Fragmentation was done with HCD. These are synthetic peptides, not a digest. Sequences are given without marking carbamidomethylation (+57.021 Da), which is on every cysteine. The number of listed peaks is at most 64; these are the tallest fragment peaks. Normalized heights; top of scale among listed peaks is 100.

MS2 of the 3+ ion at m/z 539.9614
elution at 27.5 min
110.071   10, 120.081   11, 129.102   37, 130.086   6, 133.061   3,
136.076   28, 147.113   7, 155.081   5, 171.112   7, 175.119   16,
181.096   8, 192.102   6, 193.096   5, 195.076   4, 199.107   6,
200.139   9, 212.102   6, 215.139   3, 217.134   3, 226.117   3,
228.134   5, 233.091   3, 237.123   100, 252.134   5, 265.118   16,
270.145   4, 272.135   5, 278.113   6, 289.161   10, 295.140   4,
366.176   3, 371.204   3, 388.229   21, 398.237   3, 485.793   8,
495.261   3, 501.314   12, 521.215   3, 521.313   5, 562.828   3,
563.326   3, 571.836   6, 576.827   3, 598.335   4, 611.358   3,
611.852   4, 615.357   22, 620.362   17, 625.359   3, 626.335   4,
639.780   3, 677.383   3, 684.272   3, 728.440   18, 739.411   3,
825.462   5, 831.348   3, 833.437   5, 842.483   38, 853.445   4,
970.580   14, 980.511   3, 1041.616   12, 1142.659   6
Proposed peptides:
#1 TYNPTAKNLNIVNR: 99%
Modifications: none
Chemical formula: C70H116N22O22
Calculated mass: 1616.8635 Da
Precursor error: -0.7 ppm
Matched intensity: 74%
Stretches of unproven order: T1-Y2
Marked peaks: 136.076: imm Y, 171.112: internal-PT-CO, 175.119: y1, 181.096: internal-PT-H2O, 199.107: internal-PT, 200.139: internal-AK, 212.102: internal-NP, 228.134: internal-NL, 237.123: a2, 252.134: internal-PTA-H2O, 265.118: b2, 270.145: internal-PTA, 272.135: y2-NH3, 278.113: internal-YN, 289.161: y2, 371.204: y3-NH3, 388.229: y3, 398.237: internal-PTAK, 485.793: y8^2, 501.314: y4, 521.313: y9^2, 562.828: y10-H2O^2, 563.326: y10-NH3^2, 571.836: y10^2, 598.335: y5-NH3, 611.358: y11-H2O^2, 611.852: y11-NH3^2, 615.357: y5, 620.362: y11^2, 677.383: y12^2, 728.440: y6, 825.462: y7-NH3, 842.483: y7, 970.580: y8, 1041.616: y9, 1142.659: y10